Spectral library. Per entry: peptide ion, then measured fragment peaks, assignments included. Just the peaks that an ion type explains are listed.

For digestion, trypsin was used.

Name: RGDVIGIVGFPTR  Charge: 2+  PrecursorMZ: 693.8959
120.081[8156] [imm(F)]
157.108[1881] [y1-H2O]
158.092[1339] [y1-NH3]
175.119[9556] [y1]
312.129[1273] [b3-NH3]
329.156[5853] [b3]
356.192[3988] [y3-NH3]
373.221[1189] [y3]
676.365[1086] [y6]
684.893[1063] [p-H2O 2+]
685.383[10000] [p-NH3 2+]
711.412[1018] [b7]
846.482[1578] [y8]
867.505[1917] [b9]
959.562[1193] [y9]
986.575[2629] [a10]
1014.573[2812] [b10]
1058.631[3483] [y10]
1230.674[1473] [y12]
How sure: very high, 99%

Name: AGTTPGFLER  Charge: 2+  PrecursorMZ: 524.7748
120.081[314] [imm(F)]
127.087[455] [int(PG-CO)]
129.066[572] [b2]
141.066[220] [int(GT-H2O)]
155.081[590] [int(PG)]
158.092[259] [y1-NH3]
159.076[364] [int(GT)]
175.108[218] [int(TT-CO)]
175.120[1982] [y1]
185.092[2905] [int(TT-H2O)]
203.102[227] [int(TT)]
212.103[1747] [b3-H2O]
230.114[830] [b3]
287.134[202] [y2-NH3]
302.150[793] [int(PGF)]
304.162[354] [y2]
313.151[1542] [b4-H2O]
359.698[2856] [y6 2+]
401.216[394] [y7-H2O 2+]
417.245[515] [y3]
564.314[692] [y4]
621.335[2366] [y5]
701.364[447] [y6-NH3]
718.387[10000] [y6]
819.438[766] [y7]
How sure: very high, 99%